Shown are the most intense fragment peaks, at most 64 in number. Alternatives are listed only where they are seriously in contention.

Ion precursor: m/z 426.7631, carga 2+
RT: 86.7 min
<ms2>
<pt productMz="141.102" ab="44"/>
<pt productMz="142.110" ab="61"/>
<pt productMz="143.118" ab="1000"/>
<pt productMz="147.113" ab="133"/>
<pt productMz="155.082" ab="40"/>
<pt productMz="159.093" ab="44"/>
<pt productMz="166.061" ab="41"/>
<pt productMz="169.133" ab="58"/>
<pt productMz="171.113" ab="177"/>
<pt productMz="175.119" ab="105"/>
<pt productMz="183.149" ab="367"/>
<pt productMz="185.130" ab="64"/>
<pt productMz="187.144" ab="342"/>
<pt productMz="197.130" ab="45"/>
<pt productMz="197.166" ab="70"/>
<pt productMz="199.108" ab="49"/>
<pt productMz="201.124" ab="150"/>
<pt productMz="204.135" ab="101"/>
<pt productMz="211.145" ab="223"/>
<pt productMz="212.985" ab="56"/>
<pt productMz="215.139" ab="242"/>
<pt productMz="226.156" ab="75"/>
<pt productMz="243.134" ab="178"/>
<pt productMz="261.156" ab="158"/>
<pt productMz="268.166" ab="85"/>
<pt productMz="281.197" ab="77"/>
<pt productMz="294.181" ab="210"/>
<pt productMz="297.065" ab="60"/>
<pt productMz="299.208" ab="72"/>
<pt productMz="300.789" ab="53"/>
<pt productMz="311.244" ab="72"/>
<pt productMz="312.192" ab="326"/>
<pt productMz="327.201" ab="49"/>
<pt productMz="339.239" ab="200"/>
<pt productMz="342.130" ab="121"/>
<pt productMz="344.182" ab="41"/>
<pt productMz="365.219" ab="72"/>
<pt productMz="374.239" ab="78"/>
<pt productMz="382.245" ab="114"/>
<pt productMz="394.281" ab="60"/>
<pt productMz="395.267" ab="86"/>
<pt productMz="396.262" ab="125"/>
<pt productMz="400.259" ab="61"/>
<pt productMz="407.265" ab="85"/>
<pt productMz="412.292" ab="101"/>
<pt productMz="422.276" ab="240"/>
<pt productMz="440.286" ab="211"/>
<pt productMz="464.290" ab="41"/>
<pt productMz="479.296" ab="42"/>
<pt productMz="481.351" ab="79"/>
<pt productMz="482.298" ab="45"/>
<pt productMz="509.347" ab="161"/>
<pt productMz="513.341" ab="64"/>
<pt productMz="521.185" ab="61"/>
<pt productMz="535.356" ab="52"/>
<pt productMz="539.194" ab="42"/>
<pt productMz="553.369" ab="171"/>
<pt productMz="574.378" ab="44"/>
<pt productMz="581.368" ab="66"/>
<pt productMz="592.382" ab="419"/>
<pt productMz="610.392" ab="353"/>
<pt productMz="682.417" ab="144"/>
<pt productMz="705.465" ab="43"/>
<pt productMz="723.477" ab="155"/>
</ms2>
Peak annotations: 147.113 [y1] | 204.135 [y2] | 400.259 [y4] | 513.341 [y5] | 610.392 [y6] | 243.134 [b2] | 382.245 [y4-H2O] | 215.139 [a2] | 312.192 [a3]
Proposed peptides:
* IEPLVPGK [98%]
PTMs: none
Chemical formula: C40H69N9O11
Calculated monoisotopic mass: 851.5117 Da
Precursor error: -0.0 ppm
Intensity explained: 19%
Bonds covered: 5 of 7
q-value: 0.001
Protein: Hedgehog-interacting protein (RGD1564108_predicted, A6IYH6)
Taxon: Rattus norvegicus

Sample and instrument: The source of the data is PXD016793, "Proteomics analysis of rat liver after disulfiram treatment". The sample under study is from Rattus norvegicus. Protein digestion was performed with trypsin. Instrument and fragmentation method: Q Exactive, HCD.